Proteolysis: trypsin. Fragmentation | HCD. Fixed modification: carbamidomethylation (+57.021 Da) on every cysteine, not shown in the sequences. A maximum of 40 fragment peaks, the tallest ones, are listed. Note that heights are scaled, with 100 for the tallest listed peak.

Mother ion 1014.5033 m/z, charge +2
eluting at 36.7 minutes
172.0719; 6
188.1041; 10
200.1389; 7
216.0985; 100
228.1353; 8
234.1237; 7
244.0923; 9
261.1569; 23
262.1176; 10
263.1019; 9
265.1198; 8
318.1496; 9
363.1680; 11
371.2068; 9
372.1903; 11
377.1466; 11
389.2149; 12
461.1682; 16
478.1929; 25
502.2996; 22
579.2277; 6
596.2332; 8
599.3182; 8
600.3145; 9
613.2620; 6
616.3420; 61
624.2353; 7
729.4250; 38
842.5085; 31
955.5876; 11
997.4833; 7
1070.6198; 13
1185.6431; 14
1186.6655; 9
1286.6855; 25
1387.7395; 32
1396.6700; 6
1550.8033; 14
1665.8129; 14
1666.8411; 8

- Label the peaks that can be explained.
  y(2)	261.1569
y(3)	389.2149
y(4)	502.2996
y(5)	616.3420
y(6)	729.4250
y(7)	842.5085
y(8)	955.5876
y(9)	1070.6198
y(10)	1185.6431
y(11)	1286.6855
y(12)	1387.7395
y(13)	1550.8033
y(14)	1665.8129
b(2)	216.0985
b(3)	363.1680
b(4)	478.1929
y(3)-NH3	372.1903
y(5)-NH3	599.3182
b(4)-NH3	461.1682
b(5)-NH3	624.2353
a(2)	188.1041
internal IN-CO	200.1389
internal IN	228.1353
internal NF-CO	234.1237
internal NF	262.1176
internal FD	263.1019
internal YT	265.1198
internal NFD	377.1466

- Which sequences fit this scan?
  TNFDYTTDDILINLQNK
Posterior probability: 99%

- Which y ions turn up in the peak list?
  y2, y3, y4, y5, y6, y7, y8, y9, y10, y11, y12, y13 and y14.

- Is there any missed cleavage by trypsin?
  None were missed.

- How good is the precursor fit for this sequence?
  The mass error is +3.6 ppm, as the calculated m/z is 1014.4997.